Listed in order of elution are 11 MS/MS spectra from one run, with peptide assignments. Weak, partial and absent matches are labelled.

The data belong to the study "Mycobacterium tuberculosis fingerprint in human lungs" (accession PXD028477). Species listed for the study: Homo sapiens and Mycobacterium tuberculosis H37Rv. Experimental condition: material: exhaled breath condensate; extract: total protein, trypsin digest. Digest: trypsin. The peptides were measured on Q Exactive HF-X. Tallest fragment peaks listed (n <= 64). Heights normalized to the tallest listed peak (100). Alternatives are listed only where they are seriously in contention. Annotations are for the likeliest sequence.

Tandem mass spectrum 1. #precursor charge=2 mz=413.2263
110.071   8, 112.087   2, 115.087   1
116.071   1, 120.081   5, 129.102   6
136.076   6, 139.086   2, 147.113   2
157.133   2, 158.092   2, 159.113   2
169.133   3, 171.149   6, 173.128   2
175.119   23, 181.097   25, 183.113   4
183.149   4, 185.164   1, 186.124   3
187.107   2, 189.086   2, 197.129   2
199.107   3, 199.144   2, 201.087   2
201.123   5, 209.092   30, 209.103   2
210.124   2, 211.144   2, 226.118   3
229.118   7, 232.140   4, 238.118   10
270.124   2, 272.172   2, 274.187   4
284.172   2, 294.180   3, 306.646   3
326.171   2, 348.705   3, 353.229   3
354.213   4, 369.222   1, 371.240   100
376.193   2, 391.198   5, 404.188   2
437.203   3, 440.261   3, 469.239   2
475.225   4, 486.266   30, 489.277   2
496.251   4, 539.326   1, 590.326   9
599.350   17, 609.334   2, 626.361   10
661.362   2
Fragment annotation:
ion	m/z
y3	371.24
y4	486.27
b2-H2O	209.09
y1	175.12
y5	599.35
ID internal	229.12
ID-CO internal	201.12
y3-NH3	354.21
PI-CO internal	183.15
y2	274.19
y6++	348.71
PV-CO internal	169.13
b4-H2O	437.20
a2	199.11
y3-H2O	353.23
PV internal	197.13
y1-NH3	158.09
PID internal	326.17
PI internal	211.14
y4-NH3	469.24
imm. R-NH3	112.09
Peptide candidates:
1. EPIDPVR - 0.98
Chemical formula: C36H60N10O12 | Precursor mass error: -1.4 ppm | Explained intensity: 60% | Protein match: Coenzyme A biosynthesis bifunctional protein CoaBC (coaBC, P9WNZ1) | Measured neutral mass: 824.438 Da | Order not shown by the fragments: none

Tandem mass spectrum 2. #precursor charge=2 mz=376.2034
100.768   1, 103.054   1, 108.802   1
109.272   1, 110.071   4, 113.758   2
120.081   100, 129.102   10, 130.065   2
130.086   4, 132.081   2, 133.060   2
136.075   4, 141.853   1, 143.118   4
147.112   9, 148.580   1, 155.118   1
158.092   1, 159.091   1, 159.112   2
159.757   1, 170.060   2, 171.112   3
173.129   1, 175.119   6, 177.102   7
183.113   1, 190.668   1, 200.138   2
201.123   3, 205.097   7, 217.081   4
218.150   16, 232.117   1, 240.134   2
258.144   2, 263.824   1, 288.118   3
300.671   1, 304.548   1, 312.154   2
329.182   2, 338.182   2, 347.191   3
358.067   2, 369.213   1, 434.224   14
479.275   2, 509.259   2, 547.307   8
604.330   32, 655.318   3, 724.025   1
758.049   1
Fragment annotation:
ion	m/z
imm. F	120.08
y6	604.33
y2	218.15
y4	434.22
y1-H2O	129.10
y1	147.11
y5	547.31
b2	205.10
a2	177.10
GI-CO internal	143.12
SE internal	217.08
y1-NH3	130.09
y2-NH3	201.12
y3	347.19
GI internal	171.11
SEA internal	288.12
GIS-H2O internal	240.13
y3-H2O	329.18
GIS internal	258.14
y2-H2O	200.14
Peptide candidates:
1. FGISEAK - 0.95
Chemical formula: C34H54N8O11 | Precursor mass error: +1.4 ppm | Explained intensity: 79% | Protein match: Enoyl-CoA hydratase EchA19 (echA19, O53561) | Measured neutral mass: 750.392 Da | Order not shown by the fragments: none

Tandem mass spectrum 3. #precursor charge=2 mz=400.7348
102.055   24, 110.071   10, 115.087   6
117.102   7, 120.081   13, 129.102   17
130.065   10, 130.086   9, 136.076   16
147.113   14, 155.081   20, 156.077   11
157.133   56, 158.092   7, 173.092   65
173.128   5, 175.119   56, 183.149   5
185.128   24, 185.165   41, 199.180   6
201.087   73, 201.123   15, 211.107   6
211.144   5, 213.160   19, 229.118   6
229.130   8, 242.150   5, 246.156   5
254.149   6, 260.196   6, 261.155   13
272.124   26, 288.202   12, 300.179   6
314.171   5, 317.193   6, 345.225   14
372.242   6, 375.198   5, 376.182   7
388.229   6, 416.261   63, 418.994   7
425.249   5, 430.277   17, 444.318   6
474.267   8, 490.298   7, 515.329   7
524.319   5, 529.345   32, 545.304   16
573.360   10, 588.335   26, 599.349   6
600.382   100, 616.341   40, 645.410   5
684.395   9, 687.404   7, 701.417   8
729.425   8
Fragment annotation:
ion	m/z
y6	600.38
b2	201.09
a2	173.09
y4	416.26
y1	175.12
AI-CO internal	157.13
y5	529.35
b3	272.12
imm. E	102.06
AI internal	185.13
y3	345.23
y2	288.20
y7	729.43
y1-NH3	158.09
EAI internal	314.17
IAG internal	242.15
Peptide candidates:
1. AEAIAGLR - 0.80
2. AEALGLAR - 0.10
Different peptides fit this precursor.
Measured neutral mass: 799.455 Da

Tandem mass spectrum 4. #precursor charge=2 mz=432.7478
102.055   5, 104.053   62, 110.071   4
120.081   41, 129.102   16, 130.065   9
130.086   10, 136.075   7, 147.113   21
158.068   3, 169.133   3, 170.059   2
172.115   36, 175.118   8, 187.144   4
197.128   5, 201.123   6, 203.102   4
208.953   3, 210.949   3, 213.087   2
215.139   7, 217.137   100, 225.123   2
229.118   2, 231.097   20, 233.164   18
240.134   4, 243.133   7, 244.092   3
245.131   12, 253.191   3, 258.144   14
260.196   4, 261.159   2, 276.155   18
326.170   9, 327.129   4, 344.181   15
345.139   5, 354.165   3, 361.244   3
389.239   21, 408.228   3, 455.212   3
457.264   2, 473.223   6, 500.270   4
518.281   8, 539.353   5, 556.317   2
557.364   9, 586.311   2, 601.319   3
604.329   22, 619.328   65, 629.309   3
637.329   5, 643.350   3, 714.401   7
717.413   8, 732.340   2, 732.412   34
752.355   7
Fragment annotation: -
Peptide candidates: unidentified
Measured neutral mass: 863.481 Da

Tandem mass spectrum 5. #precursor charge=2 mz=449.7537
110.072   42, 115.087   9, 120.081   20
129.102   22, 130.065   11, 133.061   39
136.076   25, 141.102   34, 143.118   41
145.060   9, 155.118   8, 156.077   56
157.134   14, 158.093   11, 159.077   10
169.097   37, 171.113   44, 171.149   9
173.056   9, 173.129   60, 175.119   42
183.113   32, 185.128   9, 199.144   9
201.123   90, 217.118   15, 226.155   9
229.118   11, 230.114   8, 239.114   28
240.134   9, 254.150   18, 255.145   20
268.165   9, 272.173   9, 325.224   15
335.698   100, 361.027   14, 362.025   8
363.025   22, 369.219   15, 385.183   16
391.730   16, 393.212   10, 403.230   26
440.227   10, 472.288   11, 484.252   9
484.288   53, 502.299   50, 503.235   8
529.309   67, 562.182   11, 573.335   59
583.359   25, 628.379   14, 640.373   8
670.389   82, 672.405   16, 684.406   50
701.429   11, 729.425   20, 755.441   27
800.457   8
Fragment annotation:
ion	m/z
y6++	335.70
a2	201.12
y6	670.39
y5	573.34
y4-H2O	484.29
y4	502.30
y1	175.12
y3	403.23
b2	229.12
y1-NH3	158.09
VPA internal	268.17
Peptide candidates:
1. EVPAVLDR - 0.85
Chemical formula: C39H67N11O13 | Precursor mass error: +1.0 ppm | Explained intensity: 33% | Protein match: Beta-hexosaminidase LpqI (lpqI, L7N6B0) | Measured neutral mass: 897.493 Da | Order not shown by the fragments: E1-V2, L6-D7

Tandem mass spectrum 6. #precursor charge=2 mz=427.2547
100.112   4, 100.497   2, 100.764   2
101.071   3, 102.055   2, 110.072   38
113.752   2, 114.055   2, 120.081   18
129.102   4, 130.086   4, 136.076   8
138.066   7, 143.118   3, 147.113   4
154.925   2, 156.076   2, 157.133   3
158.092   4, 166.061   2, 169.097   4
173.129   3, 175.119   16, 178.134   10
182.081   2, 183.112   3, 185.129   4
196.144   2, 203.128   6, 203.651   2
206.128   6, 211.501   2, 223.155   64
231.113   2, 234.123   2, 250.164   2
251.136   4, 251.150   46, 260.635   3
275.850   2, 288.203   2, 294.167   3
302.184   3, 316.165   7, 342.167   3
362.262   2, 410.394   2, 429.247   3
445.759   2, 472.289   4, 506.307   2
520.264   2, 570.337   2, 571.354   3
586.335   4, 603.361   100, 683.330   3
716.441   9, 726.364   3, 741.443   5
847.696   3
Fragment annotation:
ion	m/z
y5	603.36
a2	223.16
b2	251.15
imm. H	110.07
imm. F	120.08
y1	175.12
y6	716.44
PAF internal	316.17
y5-NH3	586.34
PA internal	169.10
y1-NH3	158.09
y5++	302.18
LPAF internal	429.25
y2	288.20
y4	506.31
Peptide candidates:
1. HLPAFLR - 0.85
Chemical formula: C41H64N12O8 | Precursor mass error: -2.5 ppm | Explained intensity: 68% | Protein match: Phthiotriol/phenolphthiotriol dimycocerosates methyltransferase (Rv2952, P9WIN3) | Measured neutral mass: 852.495 Da | Order not shown by the fragments: A4-F5

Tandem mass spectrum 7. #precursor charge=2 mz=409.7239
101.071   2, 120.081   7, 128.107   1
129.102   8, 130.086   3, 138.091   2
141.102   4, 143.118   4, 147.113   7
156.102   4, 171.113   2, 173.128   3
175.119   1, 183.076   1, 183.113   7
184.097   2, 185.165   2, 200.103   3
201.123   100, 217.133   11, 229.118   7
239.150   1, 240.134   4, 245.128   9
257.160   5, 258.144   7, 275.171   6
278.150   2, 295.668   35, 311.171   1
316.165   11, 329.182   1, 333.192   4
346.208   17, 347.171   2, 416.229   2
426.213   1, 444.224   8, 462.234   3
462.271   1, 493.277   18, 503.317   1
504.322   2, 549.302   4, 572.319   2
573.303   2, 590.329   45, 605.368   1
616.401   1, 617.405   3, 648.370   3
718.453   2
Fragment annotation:
ion	m/z
a2	201.12
y5	590.33
y5++	295.67
y4	493.28
y3	346.21
PFA internal	316.17
PF-CO internal	217.13
PF internal	245.13
y1-H2O	129.10
PFAQ internal	444.22
b2	229.12
imm. F	120.08
y2-NH3	258.14
y1	147.11
y2	275.17
y2-H2O	257.16
AQ internal	200.10
y1-NH3	130.09
imm. Q	101.07
y5-NH3	573.30
FAQ internal	347.17
y3-NH3	329.18
Peptide candidates:
1. DLPFAQK - 0.90
Chemical formula: C38H59N9O11 | Precursor mass error: -0.2 ppm | Explained intensity: 81% | Protein match: Thiol peroxidase (tpx, P9WG35) | Measured neutral mass: 817.433 Da | Order not shown by the fragments: D1-L2

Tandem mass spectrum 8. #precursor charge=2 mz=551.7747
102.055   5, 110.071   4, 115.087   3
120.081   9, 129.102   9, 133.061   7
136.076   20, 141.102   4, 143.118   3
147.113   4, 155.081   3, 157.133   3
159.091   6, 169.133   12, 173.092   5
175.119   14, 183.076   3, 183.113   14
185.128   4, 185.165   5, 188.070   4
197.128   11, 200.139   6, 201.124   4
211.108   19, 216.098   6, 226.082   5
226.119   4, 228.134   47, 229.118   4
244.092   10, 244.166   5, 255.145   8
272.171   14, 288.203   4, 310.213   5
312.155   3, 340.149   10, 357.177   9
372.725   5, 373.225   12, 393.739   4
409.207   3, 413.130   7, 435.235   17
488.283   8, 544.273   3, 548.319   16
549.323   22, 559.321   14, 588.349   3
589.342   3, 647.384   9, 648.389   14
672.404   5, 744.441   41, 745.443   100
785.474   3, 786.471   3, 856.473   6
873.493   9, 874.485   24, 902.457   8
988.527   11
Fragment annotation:
ion	m/z
y1	175.12
y5	559.32
y4	488.28
y8	902.46
b4-H2O	413.13
y6	672.40
a2	173.09
a1	102.06
y2	288.20
b2-H2O	183.08
Peptide candidates:
1. EADDLAAELR - 0.90
Chemical formula: C45H75N13O19 | Precursor mass error: +4.2 ppm | Explained intensity: 11% | Protein match: Transcription-repair-coupling factor (mfd, P9WMQ5) | Measured neutral mass: 1101.535 Da | Order not shown by the fragments: E1-A2, A7-E8
Probable second peptide in the scan: LNEPVIYPR [z=2] - b2 228.13, y2 272.17, b3 357.18, y3 435.24, y4 548.32, y5 647.38, y6 744.44

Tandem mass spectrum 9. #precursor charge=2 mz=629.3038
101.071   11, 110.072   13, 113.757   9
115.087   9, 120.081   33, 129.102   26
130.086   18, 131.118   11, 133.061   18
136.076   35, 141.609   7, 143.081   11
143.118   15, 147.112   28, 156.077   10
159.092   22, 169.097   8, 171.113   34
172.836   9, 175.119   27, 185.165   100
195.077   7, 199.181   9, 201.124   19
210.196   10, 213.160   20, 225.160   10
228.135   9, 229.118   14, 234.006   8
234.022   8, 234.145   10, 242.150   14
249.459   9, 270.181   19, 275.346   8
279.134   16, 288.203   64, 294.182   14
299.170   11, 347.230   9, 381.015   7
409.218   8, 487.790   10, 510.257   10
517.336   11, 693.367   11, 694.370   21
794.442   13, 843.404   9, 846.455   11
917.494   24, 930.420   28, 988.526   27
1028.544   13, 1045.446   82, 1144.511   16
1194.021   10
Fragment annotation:
ion	m/z
a2	185.17
y9	1045.45
imm. F	120.08
y1	147.11
y8	930.42
y1-H2O	129.10
b2	213.16
y1-NH3	130.09
y10	1144.51
y2	294.18
y4	510.26
Peptide candidates:
1. IVDGSEFSEFK - 0.95
Chemical formula: C57H84N12O20 | Precursor mass error: +0.4 ppm | Explained intensity: 36% | Protein match: Biotin-dependent 3-methylcrotonyl-coenzyme A carboxylase beta1 subunit (accD1, I6YDK7) | Measured neutral mass: 1256.593 Da | Order not shown by the fragments: G4-F7, S8-E9
Probable second peptide in the scan: LGVAADDVAVISK [z=2] - b2 171.11, y2 234.15, b3 270.18, y3 347.23, y5 517.34, y8 846.46, y9 917.49, y10 988.53

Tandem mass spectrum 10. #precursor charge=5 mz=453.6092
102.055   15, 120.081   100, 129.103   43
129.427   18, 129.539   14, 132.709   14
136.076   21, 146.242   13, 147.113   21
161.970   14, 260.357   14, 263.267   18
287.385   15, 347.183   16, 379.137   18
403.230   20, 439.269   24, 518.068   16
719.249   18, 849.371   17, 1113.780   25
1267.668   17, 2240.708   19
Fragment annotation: -
Peptide candidates: none found
Measured neutral mass: 2263.010 Da

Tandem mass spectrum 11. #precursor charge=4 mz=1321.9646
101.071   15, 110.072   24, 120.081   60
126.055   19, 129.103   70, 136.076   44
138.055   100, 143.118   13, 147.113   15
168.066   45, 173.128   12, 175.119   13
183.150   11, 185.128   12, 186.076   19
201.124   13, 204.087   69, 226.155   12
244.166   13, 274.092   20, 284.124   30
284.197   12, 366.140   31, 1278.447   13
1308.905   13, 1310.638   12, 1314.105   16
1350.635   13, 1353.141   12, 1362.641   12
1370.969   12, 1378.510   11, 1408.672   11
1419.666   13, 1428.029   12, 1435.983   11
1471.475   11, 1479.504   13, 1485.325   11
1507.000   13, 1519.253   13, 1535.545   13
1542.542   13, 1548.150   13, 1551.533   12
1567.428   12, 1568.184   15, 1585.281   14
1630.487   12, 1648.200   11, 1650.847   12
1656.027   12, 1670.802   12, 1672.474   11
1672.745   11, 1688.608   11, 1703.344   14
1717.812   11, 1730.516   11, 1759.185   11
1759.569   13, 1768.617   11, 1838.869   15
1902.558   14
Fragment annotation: -
Peptide candidates: none found
Measured neutral mass: 5283.829 Da